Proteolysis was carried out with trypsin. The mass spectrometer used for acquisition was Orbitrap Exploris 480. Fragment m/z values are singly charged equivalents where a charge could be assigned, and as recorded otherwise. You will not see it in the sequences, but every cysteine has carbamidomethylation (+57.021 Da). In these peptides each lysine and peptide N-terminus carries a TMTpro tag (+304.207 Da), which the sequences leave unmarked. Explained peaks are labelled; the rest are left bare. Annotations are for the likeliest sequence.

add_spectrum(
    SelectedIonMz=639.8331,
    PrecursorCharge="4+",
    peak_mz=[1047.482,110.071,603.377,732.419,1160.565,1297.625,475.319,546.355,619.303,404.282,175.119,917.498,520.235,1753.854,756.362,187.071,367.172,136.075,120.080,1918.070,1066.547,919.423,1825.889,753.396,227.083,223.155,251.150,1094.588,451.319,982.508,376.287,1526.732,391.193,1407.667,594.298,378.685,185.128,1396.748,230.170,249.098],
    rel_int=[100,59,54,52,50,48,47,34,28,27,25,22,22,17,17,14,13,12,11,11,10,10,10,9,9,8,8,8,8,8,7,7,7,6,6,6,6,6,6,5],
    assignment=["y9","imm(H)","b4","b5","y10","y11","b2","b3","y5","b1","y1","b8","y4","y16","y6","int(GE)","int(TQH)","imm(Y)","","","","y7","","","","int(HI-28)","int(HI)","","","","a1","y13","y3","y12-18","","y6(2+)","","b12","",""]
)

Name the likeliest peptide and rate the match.
VAAGEAGGITQHIGAYHVETDR - 0.99